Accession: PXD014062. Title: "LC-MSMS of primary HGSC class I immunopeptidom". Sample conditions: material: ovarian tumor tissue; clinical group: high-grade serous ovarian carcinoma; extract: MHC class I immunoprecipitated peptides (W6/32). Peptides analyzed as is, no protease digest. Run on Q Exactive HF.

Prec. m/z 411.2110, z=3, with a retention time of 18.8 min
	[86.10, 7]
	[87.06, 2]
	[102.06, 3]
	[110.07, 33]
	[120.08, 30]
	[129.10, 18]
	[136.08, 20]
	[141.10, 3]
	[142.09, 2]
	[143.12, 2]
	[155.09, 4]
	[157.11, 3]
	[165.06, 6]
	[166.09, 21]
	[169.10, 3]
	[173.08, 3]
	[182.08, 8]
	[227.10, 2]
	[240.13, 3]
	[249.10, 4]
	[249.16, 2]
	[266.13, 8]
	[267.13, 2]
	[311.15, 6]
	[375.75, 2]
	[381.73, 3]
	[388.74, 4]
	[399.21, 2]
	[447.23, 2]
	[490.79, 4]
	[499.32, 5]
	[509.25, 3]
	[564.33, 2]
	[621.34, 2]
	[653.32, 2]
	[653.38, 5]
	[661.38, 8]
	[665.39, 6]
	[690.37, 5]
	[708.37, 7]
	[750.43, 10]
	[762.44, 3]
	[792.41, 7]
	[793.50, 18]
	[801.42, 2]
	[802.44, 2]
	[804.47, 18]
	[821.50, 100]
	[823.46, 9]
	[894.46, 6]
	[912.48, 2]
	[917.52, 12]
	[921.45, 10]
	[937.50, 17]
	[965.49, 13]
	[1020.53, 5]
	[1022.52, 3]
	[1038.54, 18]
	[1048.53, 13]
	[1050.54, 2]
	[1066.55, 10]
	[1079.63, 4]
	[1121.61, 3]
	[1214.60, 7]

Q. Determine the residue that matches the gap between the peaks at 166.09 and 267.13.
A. A residue mass of 101.05, that of threonine (T), matches the observed gap of 101.04.

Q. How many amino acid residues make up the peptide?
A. Peptide length = 10 residues.

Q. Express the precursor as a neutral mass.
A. (m/z − 1.00728) × 3 = 1230.611 Da.

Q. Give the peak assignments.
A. y1 166.09 | y2 267.13 | b2 266.13 | b4 509.25 | b7 894.46 | b8 965.49 | b2-NH3 249.10 | b9-H2O 1048.53 | a8 937.50 | Imm-H 110.07 | Imm-F 120.08

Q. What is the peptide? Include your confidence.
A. HQKDTRQATF [99%]

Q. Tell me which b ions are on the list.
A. b2, b4, b7 and b8.

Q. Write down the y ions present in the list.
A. y1 and y2.

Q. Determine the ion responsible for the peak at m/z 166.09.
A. At m/z 166.09 the ion is y1, which denotes the last residue (F), charge 1+.

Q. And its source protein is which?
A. UAP56-interacting factor (FYTTD1, Q96QD9), residues 182 to 191.